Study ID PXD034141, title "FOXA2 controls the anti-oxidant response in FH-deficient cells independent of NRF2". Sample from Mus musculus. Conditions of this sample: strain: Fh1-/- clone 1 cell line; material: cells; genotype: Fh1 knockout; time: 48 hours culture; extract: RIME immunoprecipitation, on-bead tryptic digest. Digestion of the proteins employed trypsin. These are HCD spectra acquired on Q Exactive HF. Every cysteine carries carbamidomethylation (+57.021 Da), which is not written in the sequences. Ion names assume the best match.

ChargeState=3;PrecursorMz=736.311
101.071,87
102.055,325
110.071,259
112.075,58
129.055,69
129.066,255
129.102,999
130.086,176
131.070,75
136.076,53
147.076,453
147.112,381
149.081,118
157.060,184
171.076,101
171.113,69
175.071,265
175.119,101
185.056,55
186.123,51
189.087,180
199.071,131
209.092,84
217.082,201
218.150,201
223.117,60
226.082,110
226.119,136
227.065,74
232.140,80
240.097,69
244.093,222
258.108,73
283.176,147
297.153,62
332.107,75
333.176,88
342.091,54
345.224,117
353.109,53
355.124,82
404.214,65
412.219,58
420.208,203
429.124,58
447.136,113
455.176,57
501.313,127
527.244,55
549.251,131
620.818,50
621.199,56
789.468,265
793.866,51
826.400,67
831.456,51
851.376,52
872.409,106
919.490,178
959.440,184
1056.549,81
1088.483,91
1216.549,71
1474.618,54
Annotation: Q immonium 101.071, E immonium 102.055, H immonium 110.071, y1-H2O 129.102, y1-NH3 130.086, a2 147.076, y1 147.112, b2-H2O 157.060, b2 175.071, b3-H2O 244.093, int(SED) 332.107, y3 333.176, y4 420.208, int(SEDD) 447.136, y5 549.251, b6 621.199, y14^2+ 793.866, y15^2+ 851.376, y8 872.409, y9 959.440, y10 1088.483, y11 1216.549
Best hit: SSSEDDIEQQESHSVESGEK (confident)
Mods: none
Formula: C86H135N25O43
Theoretical neutral mass: 2205.9146 Da
Cleavages seen: 11 of 19
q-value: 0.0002
Protein match: Nucleolar MIF4G domain-containing protein 1 (Nom1, Q3UFM5)
Location: 313-332
Protein's organism: Mus musculus